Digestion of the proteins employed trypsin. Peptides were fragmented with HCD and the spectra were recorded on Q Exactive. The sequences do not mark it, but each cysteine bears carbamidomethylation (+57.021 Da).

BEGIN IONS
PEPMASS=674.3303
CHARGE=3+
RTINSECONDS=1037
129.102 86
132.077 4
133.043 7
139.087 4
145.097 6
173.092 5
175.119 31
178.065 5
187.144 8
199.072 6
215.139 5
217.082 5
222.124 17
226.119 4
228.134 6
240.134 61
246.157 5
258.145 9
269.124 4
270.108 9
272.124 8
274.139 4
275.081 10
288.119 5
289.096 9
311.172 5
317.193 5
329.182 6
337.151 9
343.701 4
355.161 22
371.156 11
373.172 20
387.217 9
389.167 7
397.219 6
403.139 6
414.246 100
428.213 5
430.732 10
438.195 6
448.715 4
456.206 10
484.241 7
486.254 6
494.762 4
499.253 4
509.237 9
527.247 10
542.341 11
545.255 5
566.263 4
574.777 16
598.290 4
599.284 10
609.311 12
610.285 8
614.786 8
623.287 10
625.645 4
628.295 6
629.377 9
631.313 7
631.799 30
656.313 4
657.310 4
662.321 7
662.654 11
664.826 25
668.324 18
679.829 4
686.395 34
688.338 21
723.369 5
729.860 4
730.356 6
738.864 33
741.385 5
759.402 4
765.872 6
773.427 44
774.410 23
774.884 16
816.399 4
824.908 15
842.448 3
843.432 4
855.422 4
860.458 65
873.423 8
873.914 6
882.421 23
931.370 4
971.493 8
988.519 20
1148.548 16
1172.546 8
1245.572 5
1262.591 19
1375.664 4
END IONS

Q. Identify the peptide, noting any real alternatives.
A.
1. EKDTATLNCQSSGSKPAAR (confidence 99%)

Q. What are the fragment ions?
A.
* 414.246 = y4+
* 860.458 = y9+
* 240.134 = b2-H2O+
* 773.427 = y8+
* 686.395 = y7+
* 738.864 = y14++
* 175.119 = y1+
* 631.799 = y12++
* 882.421 = y17++
* 355.161 = b3-H2O+
* 688.338 = y13++
* 988.519 = y10+
* 373.172 = b3+
* 1262.591 = y12+
* 668.324 = p-H2O+++
* 574.777 = y11++
* 1148.548 = y11+
* 824.908 = y16++
* 542.341 = y5+
* 527.247 = b5-H2O+
* 623.287 = y12-NH3++
* 430.732 = y9++
* 456.206 = b4-H2O+
* 275.081 = int. NC
* 629.377 = y6+
* 387.217 = y8++
* 270.108 = int. DTA-H2O
* 258.145 = b2+
* 289.096 = int. CQ
* 873.423 = b8+
* 187.144 = int. TL-CO
* 971.493 = y10-NH3+
* 389.167 = int. DTAT
* 133.043 = Imm-C(cam)
* 631.313 = y18+++
* 730.356 = y14-NH3++
* 628.295 = b6-H2O+
* 329.182 = int. TLN
* 199.072 = int. DT-H2O
* 873.914 = y17-NH3++
* 403.139 = int. NCQ
* 765.872 = y15-NH3++
* 397.219 = y4-NH3+
* 145.097 = int. TA-CO
* 486.254 = y10-NH3++
* 228.134 = int. LN
* 246.157 = y2+
* 741.385 = b7-H2O+
* 1245.572 = y12-NH3+
* 217.082 = int. DT
* 288.119 = int. DTA
* 215.139 = int. TL
* 545.255 = b5+
* 311.172 = int. TLN-H2O
* 173.092 = int. TA
* 317.193 = y3+
* 428.213 = b8-H2O++
* 855.422 = b8-H2O+
* 343.701 = y7++
* 566.263 = y11-NH3++
* 816.399 = y16-NH3++
* 494.762 = y10++
* 679.829 = y13-NH3++
* 1375.664 = y13+
* 843.432 = y9-NH3+
* 729.860 = y14-H2O++
* 274.139 = int. TAT
* 842.448 = y9-H2O+